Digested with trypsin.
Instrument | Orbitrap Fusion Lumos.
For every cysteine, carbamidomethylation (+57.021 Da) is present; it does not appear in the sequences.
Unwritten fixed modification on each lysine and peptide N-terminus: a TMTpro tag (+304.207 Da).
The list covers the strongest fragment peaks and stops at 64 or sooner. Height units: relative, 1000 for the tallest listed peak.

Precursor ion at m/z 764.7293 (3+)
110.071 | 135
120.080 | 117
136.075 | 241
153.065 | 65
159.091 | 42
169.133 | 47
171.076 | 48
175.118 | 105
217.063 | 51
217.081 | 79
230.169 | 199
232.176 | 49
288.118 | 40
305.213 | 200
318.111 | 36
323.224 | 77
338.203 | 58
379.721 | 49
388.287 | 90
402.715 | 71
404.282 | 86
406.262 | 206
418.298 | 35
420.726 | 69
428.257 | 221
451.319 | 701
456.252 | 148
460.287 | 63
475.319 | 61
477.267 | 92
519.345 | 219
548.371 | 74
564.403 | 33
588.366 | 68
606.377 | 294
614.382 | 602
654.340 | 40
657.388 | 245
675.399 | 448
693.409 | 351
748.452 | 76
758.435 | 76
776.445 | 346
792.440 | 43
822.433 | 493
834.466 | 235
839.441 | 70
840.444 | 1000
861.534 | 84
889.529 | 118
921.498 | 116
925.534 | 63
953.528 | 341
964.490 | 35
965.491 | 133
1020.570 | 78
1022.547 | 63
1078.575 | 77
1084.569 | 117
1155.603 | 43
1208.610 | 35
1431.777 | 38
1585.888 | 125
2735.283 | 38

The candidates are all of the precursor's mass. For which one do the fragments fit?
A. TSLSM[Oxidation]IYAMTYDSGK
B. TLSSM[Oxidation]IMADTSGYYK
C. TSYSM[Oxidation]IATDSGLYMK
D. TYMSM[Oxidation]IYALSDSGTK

B, i.e. TLSSM[Oxidation]IMADTSGYYK.

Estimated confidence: near certain
Peak annotations: imm. Y = 136.075; int. DT = 217.081; int. ADT = 288.118; tag ion = 305.213; int. MAD = 318.111; b1 = 406.262; y1 = 451.319; b2 = 519.345; b3-H2O = 588.366; b3 = 606.377; y2 = 614.382; b4-H2O = 675.399; b4 = 693.409; b5-CH4SO = 776.445; b5-H2O = 822.433; y4 = 834.466; b5 = 840.444; b6-CH4SO = 889.529; y5 = 921.498; a6 = 925.534; b6 = 953.528; b7-CH4SO = 1020.570; y6 = 1022.547; b7 = 1084.569; b8 = 1155.603; y8 = 1208.610